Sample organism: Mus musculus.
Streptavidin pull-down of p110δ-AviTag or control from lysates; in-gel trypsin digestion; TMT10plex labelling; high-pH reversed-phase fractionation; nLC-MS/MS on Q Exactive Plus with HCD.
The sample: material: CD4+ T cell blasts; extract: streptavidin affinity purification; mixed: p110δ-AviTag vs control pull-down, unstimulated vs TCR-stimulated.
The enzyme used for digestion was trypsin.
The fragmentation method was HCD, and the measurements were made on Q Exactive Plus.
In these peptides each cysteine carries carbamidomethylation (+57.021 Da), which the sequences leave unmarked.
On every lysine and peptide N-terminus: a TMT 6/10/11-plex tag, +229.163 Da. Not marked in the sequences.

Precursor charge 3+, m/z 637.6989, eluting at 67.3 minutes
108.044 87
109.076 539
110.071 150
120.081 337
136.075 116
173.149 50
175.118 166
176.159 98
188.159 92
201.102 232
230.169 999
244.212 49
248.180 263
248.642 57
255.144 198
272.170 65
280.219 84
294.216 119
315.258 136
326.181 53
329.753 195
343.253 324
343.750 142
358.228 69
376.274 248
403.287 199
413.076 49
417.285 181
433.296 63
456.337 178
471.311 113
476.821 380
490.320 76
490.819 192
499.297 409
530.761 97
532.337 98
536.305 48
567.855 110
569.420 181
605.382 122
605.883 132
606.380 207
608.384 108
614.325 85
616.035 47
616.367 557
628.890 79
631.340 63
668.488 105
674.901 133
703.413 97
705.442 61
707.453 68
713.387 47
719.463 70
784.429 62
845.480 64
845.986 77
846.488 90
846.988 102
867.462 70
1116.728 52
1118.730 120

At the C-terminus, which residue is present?
Arginine (R).

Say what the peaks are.
175.118: y1; 272.170: y2; 499.297: y5; 614.325: y6; 713.387: y7; 784.429: y8; 294.216: b1++; 343.750: b2++; 417.285: b3++; 490.819: b4++; 255.144: y2-NH3; 326.181: y3-NH3; 867.462: y9-CH4SO; 530.761: y10-H2O++; 668.488: b2-H2O; 616.367: prec-CH4SO+++; 120.081: imm. F; 230.169: intact tag

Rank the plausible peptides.
KVFFM(+15.99)AVDGVAPR (confidence 99%)

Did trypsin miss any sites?
Uncut after K1; total 1.

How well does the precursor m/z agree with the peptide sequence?
By calculation the m/z is 637.7024, which means an error of -5.5 ppm.

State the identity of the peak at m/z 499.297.
m/z 499.297 is assigned as y5, that is, the last 5 residues (GVAPR), charge 1+.

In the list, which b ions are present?
b1, b2, b3 and b4.